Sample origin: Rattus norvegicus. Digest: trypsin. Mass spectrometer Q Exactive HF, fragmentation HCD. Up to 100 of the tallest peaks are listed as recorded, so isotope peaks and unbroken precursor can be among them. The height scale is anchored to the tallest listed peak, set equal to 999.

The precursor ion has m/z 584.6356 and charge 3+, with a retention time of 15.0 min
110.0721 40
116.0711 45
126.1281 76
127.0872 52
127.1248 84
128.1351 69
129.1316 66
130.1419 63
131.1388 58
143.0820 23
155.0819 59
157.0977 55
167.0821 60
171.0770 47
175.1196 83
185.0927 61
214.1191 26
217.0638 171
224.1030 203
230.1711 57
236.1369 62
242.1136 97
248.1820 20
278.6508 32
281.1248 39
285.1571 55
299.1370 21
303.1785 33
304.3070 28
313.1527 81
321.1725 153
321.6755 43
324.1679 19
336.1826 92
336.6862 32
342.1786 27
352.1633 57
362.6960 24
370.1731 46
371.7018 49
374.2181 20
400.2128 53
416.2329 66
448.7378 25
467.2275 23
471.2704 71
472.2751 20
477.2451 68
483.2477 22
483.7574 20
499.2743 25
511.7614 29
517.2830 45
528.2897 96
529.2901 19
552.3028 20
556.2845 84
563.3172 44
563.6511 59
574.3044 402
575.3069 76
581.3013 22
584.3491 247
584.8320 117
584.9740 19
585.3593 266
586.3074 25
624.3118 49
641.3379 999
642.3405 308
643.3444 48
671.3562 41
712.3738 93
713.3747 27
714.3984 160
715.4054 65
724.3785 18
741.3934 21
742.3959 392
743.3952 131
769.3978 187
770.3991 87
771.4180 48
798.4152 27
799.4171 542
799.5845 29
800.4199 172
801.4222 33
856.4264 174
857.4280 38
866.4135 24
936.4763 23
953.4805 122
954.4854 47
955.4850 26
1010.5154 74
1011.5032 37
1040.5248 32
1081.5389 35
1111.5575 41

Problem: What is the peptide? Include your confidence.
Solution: (+229.16)-GETGPAGPSGAP(+15.99)GPAGAR (90%)

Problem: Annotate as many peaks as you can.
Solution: reporter (126.1281) | int GP-28 (127.0872) | reporter (127.1248) | reporter (128.1351) | reporter (129.1316) | reporter (130.1419) | reporter (131.1388) | int P(+15.99)G-28 (143.0820) | int GP (155.0819) | int PS-28 (157.0977) | int PS-18 (167.0821) | int P(+15.99)G (171.0770) | y1 (175.1196) | int PS (185.0927) | int GPS-18 (224.1030) | whole tag (230.1711) | y5(2+) (236.1369) | int GPS (242.1136) | int GPSG (299.1370) | y3 (303.1785) | int AGPS (313.1527) | y7(2+) (321.1725) | y7(2+) M+1 (321.6755) | y4 (374.2181) | b2 (416.2329) | int PAGPSG (467.2275) | y5 (471.2704) | y5 M+1 (472.2751) | y11(2+) (477.2451) | b3-18 (499.2743) | b3 (517.2830) | y6 (528.2897) | y6 M+1 (529.2901) | b4 (574.3044) | b4 M+1 (575.3069) | y7-17 (624.3118) | y7 (641.3379) | y7 M+1 (642.3405) | y7 M+2 (643.3444) | b5 (671.3562) | y8 (712.3738) | y8 M+1 (713.3747) | a6 (714.3984) | a6 M+1 (715.4054) | b6-18 (724.3785) | b6 (742.3959) | b6 M+1 (743.3952) | y9 (769.3978) | y9 M+1 (770.3991) | a7 (771.4180) | b7 (799.4171) | b7 M+1 (800.4199) | b7 M+2 (801.4222) | y10 (856.4264) | y10 M+1 (857.4280) | y11 (953.4805) | y11 M+1 (954.4854) | y11 M+2 (955.4850) | b10 (1040.5248) | y13 (1081.5389) | b11 (1111.5575)

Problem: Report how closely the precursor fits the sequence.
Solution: Calculated m/z 584.6340 implies an error of +2.8 ppm.

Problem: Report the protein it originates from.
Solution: Collagen alpha-1(III) chain (Col3a1, P13941), residues 1064 to 1081.